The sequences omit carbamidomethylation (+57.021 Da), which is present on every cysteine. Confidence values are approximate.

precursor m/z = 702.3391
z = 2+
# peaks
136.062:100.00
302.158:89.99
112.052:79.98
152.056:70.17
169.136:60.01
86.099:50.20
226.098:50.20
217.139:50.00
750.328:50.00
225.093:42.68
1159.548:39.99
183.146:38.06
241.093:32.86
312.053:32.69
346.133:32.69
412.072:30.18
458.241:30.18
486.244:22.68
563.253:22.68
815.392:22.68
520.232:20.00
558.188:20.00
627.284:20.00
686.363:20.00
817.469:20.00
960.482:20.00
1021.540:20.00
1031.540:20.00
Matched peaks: 520.232 is y4, 750.328 is y6, 1159.548 is y11, 302.158 is b3, 217.139 is a2, 86.099 is imm(L/I)
Peptide call: IMGAAPITEDEEK, 0.90
Molecular formula: C59H98N14O23S | Theoretical neutral mass: 1402.6650 Da | Error: -1.0 ppm | Intensity explained: 27% | Backbone bonds with an ion: 4 of 12 | Order not fixed by the main ion series: I1-M2, A4-I7, T8-E9, D10-K13

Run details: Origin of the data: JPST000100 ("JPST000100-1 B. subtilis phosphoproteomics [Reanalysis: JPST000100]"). Organism: Bacillus subtilis. Protease used: trypsin. The data come from TripleTOF 5600.